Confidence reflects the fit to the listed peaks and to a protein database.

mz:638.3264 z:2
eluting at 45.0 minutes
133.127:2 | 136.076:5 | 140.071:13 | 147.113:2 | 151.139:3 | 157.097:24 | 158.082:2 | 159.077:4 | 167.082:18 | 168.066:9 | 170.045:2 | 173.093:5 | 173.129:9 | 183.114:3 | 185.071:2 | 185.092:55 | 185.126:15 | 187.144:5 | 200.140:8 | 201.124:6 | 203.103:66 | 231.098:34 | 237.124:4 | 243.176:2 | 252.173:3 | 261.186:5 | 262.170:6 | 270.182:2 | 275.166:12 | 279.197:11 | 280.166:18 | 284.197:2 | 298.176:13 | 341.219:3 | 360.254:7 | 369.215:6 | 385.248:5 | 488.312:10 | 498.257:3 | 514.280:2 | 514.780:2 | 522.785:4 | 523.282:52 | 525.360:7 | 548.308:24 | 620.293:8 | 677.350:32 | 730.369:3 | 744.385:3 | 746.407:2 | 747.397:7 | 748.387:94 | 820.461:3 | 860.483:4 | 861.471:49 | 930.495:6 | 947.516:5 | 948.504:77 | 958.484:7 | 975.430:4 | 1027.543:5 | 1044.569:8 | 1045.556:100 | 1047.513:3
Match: TEPSIAEYTVR(+10) (99%)
Formula: C49[13C]6H88N10[15N]4O20 | Explained intensity: 79% | Cleavages seen: 9 of 10 | Protein: DnaJ homolog subfamily C member 3 (DNAJC3, Q13217) | Position in protein: 297-307 | Neutral mass: 1274.638 Da
Peak annotations: 136.076 -> immonium Y, 157.097 -> internal-PS-CO, 167.082 -> internal-PS-H2O, 173.129 -> internal-SI-CO, 183.114 -> internal-SI-H2O, 185.092 -> internal-PS, 185.126 -> y1, 201.124 -> internal-SI, 203.103 -> a2, 231.098 -> b2, 280.166 -> internal-PSI-H2O, 284.197 -> y2, 298.176 -> internal-PSI, 369.215 -> internal-PSIA, 385.248 -> y3, 498.257 -> internal-PSIAE, 514.280 -> y9-H2O++, 514.780 -> y9-H2O++ 13C, 523.282 -> y9++, 548.308 -> y4, 677.350 -> y5, 748.387 -> y6, 861.471 -> y7, 930.495 -> y8-H2O, 948.504 -> y8, 1027.543 -> y9-H2O, 1045.556 -> y9

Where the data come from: The analysed material came from Homo sapiens. The study asks how cells tolerate RNA damage caused by the chemotherapeutic nucleoside analogue azacytidine, and identifies RNF25 as a resistance factor and GCN1/GCN2 as mediators of the integrated stress response. Triple-SILAC-labelled HAP1 cells of different genotypes (control AAVS, RNF25, GCN1 or GCN2 knockout) were treated with cytidine or azacytidine for 4 hours. Labels were pooled, and ubiquitylome (diGly) and phosphoproteome enrichments were analysed. SILAC HAP1 lysates (RIPA, 500 mM NaCl, sonication) pooled 1:1:1, acetone precipitated, trypsin digested; diGly antibody or TiO2 enrichment, SCX fractionation, StageTips; nanoLC C18 55 cm, DDA top15 HCD on Orbitrap. Sample details: strain: HAP1; material: cells; dose: 5 µM; time: 4 hours; extract: diGly (ubiquitin remnant) peptide enrichment. Digest: trypsin. Instrument used: Q Exactive Plus. Fragmentation used: HCD.